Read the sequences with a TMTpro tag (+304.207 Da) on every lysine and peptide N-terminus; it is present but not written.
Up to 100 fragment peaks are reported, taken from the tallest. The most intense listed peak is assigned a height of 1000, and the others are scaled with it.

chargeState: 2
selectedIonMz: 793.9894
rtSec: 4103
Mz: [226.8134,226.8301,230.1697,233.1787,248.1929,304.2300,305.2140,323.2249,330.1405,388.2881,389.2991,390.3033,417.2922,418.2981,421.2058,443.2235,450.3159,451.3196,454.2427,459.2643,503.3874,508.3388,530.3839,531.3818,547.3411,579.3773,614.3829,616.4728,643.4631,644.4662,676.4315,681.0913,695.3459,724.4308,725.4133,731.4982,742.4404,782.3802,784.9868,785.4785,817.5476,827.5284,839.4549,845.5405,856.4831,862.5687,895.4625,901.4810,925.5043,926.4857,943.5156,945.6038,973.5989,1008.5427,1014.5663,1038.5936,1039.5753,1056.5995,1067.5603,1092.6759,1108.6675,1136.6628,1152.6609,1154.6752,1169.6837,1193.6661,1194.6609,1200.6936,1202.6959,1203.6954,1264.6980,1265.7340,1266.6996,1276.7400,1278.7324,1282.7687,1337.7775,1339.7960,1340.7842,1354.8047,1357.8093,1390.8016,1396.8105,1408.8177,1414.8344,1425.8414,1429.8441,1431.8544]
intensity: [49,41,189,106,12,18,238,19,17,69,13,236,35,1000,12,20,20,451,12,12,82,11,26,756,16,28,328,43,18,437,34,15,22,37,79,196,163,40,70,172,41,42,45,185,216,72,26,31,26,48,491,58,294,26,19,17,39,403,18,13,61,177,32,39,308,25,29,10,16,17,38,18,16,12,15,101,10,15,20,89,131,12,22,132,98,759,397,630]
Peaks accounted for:
- 451.3196: y1
- 614.3829: y2
- 742.4404: y3
- 856.4831: y4
- 943.5156: y5
- 1056.5995: y6
- 1169.6837: y7
- 418.2981: b1
- 531.3818: b2
- 644.4662: b3
- 731.4982: b4
- 845.5405: b5
- 973.5989: b6
- 1136.6628: b7
- 724.4308: y3-H2O
- 725.4133: y3-NH3
- 839.4549: y4-NH3
- 925.5043: y5-H2O
- 926.4857: y5-NH3
- 1038.5936: y6-H2O
- 1039.5753: y6-NH3
- 1152.6609: y7-NH3
- 827.5284: b5-H2O
- 390.3033: a1
- 503.3874: a2
- 616.4728: a3
- 817.5476: a5
- 945.6038: a6
- 1108.6675: a7
- 784.9868: precursor-H2O++
- 785.4785: precursor-NH3++
- 330.1405: int(SNQ)
- 443.2235: int(LSNQ)
- 305.2140: cleaved tag
Ranking: {"LILSNQYK": "99%"}
Mods: only the fixed ones | Elemental formula: C61[13C]14H125N13[15N]4O19 | Monoisotopic mass: 1585.9689 Da | Precursor error: -2.9 ppm | Intensity explained: 65% | Bonds covered: 7 of 7 | Neutral mass: 1585.964 Da

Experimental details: Proteolytic enzyme: trypsin. MS used: Orbitrap Fusion Lumos.